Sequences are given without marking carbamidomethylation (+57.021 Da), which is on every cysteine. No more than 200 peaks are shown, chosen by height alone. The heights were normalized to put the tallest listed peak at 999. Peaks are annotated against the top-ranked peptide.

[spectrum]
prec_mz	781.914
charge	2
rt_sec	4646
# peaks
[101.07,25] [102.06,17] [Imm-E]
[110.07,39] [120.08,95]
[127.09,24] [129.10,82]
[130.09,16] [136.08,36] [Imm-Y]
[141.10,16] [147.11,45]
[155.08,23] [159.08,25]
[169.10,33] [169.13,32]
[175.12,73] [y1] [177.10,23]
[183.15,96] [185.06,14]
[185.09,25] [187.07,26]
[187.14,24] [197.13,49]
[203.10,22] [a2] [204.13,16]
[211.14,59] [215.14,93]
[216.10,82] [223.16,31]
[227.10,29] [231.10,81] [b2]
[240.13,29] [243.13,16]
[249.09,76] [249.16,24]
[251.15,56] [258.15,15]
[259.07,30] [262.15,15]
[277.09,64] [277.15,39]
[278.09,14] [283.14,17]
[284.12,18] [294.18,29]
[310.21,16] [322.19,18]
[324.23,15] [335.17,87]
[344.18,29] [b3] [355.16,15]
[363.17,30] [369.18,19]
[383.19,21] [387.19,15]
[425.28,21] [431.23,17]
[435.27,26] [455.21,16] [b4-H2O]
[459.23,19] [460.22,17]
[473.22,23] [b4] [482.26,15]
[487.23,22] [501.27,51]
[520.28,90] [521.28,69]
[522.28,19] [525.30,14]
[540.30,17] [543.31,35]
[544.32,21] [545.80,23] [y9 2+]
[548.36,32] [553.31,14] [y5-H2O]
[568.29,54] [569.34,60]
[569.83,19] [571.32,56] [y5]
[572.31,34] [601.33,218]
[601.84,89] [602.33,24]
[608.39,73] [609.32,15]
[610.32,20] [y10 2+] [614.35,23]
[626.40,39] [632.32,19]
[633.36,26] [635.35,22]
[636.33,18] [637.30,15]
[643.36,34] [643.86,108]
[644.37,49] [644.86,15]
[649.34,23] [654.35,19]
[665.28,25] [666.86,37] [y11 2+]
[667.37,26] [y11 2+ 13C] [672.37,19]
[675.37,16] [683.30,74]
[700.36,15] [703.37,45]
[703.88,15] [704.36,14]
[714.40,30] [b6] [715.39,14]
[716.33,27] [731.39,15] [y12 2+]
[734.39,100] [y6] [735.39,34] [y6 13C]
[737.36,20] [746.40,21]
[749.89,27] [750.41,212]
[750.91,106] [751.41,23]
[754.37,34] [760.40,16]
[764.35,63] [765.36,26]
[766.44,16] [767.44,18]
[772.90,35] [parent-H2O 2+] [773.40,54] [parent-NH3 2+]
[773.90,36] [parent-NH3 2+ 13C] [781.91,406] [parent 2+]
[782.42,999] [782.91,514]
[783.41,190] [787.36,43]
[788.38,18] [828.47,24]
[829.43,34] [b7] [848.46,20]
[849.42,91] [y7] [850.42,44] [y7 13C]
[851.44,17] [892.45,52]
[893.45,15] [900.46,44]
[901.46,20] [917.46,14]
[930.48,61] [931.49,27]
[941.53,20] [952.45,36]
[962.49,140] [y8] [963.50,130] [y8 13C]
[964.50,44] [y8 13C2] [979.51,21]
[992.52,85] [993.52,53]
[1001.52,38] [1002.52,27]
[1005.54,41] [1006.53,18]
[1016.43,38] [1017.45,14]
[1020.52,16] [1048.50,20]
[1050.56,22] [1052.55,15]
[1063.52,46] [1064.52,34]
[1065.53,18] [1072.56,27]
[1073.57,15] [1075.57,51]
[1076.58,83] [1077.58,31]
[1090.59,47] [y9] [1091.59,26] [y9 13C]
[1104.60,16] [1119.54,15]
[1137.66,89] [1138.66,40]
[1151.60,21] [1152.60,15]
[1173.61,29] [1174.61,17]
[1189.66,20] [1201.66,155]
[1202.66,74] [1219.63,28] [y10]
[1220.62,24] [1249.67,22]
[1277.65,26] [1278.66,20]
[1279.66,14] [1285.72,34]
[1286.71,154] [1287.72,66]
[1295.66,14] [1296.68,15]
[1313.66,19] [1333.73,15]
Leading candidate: TELEKLDYPTPTR - 90%
Modifications: none
Elemental formula: C69H111N17O24
Theoretical neutral mass: 1561.7988 Da
Backbone bonds with an ion: 9 of 12
Neutral mass: 1561.813 Da
Cleavage: one end was not made by the enzyme
Residues whose order the peaks leave open: P9-T12

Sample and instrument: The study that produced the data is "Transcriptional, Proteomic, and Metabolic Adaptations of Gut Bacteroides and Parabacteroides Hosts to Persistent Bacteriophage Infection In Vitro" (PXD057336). Pellets and lyophilized supernatants were lysed in SDS/TEAB, reduced with DTT, alkylated with IAA and trypsin-digested on S-Trap columns. 1D nanoLC-MS/MS ran on a 75 cm C18 column with a 140 min gradient on an Orbitrap Exploris 480, top-15 DDA. The digest was prepared with trypsin. The peptide ions were fragmented by HCD; the mass spectrometer was Orbitrap Exploris 480.